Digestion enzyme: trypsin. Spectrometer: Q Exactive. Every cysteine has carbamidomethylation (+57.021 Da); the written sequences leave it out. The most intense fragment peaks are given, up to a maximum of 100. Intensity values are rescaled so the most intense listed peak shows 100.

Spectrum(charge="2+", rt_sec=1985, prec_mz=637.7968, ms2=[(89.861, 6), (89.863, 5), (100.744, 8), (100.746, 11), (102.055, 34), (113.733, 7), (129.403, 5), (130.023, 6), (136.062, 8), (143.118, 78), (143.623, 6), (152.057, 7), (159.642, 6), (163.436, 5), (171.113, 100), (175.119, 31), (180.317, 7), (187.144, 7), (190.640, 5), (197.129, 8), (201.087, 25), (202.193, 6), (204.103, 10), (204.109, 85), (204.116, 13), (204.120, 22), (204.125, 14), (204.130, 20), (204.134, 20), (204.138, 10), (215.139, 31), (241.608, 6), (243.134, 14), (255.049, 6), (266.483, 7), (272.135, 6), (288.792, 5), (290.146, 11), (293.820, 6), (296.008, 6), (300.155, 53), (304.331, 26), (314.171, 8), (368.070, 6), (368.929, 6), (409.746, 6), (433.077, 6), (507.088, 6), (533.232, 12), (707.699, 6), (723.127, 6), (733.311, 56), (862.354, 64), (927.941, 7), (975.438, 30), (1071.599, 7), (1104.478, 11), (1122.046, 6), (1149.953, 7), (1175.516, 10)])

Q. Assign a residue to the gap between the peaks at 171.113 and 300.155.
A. It works out to 129.042, which fits glutamate (E) (residue mass 129.043).

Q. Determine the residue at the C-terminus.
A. Arginine [R].

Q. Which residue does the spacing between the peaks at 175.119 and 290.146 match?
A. The spacing of 115.027 matches aspartate (D), whose residue mass is 115.027.

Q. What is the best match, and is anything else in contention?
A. VAEIEAENEDR
Posterior probability: 0.99

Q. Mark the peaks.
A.
imm E 102.055
a2 143.118
b2 171.113
y1 175.119
internal AE 201.087
internal EI-28 215.139
internal EI 243.134
y2-18 272.135
y2 290.146
b3 300.155
internal AEI 314.171
y4 533.232
y6 733.311
y7 862.354
y8 975.438
y9 1104.478
y10 1175.516